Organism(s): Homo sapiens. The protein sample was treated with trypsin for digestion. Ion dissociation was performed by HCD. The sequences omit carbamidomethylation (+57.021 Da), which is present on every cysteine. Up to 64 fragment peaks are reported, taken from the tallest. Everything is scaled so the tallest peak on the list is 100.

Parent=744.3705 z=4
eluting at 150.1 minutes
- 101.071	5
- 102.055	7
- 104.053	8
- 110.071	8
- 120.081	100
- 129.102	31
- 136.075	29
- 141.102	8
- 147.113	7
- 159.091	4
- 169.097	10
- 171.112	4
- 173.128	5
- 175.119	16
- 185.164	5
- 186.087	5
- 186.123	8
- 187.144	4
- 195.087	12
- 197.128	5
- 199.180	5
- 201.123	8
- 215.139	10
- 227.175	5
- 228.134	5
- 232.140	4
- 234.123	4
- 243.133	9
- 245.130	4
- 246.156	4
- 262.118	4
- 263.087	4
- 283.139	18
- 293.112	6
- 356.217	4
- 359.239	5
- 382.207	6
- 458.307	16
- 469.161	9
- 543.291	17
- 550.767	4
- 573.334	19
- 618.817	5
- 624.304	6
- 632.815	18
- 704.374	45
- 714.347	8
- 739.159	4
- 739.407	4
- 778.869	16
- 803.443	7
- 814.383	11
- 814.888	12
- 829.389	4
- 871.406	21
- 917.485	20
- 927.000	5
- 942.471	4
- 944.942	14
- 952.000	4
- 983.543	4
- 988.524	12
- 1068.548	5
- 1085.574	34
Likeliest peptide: GHNCPKPVLNFYEANFPANVMDVIAR isolated at M+1
Probability: 90%
Mods: only the fixed ones; Intensity explained: 78%; Protein: Probable ATP-dependent RNA helicase DDX5 (DDX5, P17844); Location: 86-111; Species: Homo sapiens; Neutral mass: 2973.453 Da (M+1 peak)
Explained peaks: 175.119 y1, 246.156 y2, 359.239 y3, 458.307 y4, 573.334 y5, 704.374 y6, 803.443 y7, 917.485 y8, 988.524 y9, 1085.574 y10, 543.291 y10^2+, 195.087 b2, 469.161 b4, 632.815 b11^2+, 714.347 b12^2+, 778.869 b13^2+, 814.383 b14^2+, 871.406 b15^2+, 944.942 b16^2+, 1068.548 y10-17, 550.767 b10-17^2+, 624.304 b11-17^2+, 141.102 int. PA-28, 169.097 int. PA, 186.087 int. AN, 197.128 int. PV, 228.134 int. LN, 234.123 int. NF-28, 245.130 int. FP, 262.118 int. NF, 283.139 int. PAN, 293.112 int. YE, 382.207 int. PANV, 102.055 immonium E, 104.053 immonium M, 110.071 immonium H, 120.081 immonium F, 136.075 immonium Y, 814.888 b14^2+ iso1